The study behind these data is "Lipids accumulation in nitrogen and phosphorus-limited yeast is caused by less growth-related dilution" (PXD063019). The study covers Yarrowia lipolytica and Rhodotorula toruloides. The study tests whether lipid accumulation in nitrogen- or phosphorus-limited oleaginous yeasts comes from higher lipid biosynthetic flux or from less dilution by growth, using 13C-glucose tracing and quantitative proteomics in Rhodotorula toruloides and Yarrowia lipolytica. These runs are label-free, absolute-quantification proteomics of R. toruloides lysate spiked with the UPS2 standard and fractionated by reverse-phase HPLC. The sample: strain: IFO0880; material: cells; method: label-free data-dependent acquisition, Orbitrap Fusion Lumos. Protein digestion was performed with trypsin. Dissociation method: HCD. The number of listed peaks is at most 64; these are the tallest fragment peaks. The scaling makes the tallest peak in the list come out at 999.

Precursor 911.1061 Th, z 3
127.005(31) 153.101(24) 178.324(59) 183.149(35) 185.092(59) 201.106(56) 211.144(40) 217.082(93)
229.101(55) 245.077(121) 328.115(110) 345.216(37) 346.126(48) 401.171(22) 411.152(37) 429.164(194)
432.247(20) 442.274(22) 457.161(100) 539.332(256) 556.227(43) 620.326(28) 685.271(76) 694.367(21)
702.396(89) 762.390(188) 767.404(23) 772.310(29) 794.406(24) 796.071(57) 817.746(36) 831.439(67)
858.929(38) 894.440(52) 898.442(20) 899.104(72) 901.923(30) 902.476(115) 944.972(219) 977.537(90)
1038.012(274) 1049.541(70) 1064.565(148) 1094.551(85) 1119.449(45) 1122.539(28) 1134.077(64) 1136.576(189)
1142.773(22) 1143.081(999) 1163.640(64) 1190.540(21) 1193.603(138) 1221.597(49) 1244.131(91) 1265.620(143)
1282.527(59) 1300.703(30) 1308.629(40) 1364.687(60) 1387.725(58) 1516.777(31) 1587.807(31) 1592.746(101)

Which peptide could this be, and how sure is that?
1) DETTPLWTAEAESHVSPLFTSSPTK (confident, 99%)

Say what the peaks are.
internal-PL-CO (183.149); internal-SP (185.092); internal-PL (211.144); a2 (217.082); b2 (245.077); b3-H2O (328.115); y3 (345.216); b3 (346.126); internal-AEAE (401.171); b4-H2O (429.164); y4 (432.247); y6 (620.326); y13^2+ (694.367); y7 (767.404); y15^2+ (794.406); y22^3+ (796.071); y16^2+ (858.929); y17^2+ (894.440); y18^2+ (944.972); y9 (977.537); y19^2+ (1038.012); y10 (1064.565); y20^2+ (1094.551); y21-H2O^2+ (1134.077); y21^2+ (1143.081); y11 (1163.640); y22^2+ (1193.603); y23^2+ (1244.131); y12 (1300.703); y13 (1387.725); y14 (1516.777); y15 (1587.807)